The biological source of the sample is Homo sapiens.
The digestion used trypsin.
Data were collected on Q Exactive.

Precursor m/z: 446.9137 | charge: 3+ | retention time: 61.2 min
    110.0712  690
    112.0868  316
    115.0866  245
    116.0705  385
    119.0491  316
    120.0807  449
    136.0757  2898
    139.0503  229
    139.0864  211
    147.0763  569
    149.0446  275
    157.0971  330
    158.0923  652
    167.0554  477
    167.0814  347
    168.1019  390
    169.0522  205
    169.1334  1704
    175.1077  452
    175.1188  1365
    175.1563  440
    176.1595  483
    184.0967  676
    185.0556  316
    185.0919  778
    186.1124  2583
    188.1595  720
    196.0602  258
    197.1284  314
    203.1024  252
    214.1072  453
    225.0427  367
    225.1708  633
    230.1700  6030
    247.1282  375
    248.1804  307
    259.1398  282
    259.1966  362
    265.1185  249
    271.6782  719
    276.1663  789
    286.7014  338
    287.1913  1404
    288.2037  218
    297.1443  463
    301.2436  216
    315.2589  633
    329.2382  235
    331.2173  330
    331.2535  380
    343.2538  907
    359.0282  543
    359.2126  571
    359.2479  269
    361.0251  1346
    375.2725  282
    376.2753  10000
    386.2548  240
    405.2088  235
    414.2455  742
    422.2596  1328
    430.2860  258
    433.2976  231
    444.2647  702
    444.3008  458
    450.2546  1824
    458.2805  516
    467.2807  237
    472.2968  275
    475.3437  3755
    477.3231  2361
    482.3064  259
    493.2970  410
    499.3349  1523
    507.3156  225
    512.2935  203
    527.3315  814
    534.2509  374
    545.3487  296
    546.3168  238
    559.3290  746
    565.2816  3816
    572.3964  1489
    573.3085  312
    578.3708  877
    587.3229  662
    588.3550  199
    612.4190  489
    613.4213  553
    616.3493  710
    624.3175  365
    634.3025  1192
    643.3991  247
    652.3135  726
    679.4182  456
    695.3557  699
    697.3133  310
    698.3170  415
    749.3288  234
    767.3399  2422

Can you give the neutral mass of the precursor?
From (m/z − 1.00728) × 3 we get 1337.719 Da.

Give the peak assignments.
376.2753 is y1; 475.3437 is y2; 572.3964 is y3; 286.7014 is y3(2+); 287.1913 is b1; 450.2546 is b2; 565.2816 is b3; 652.3135 is b4; 767.3399 is b5; 359.2479 is y1-NH3; 634.3025 is b4-H2O; 749.3288 is b5-H2O; 259.1966 is a1; 422.2596 is a2; 624.3175 is a4; 136.0757 is imm(Y); 230.1700 is intact tag

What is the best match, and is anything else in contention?
- [TMT6plex]-GYDSDPVK[TMT6plex] [0.99]

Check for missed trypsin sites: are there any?
No.

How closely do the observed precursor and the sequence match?
Error -3.0 ppm vs. calculated m/z 446.9150.

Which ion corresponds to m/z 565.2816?
Ion b3 is the peak at m/z 565.2816: the first 3 residues (GYD), charge 1+.

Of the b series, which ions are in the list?
b1, b2, b3, b4 and b5.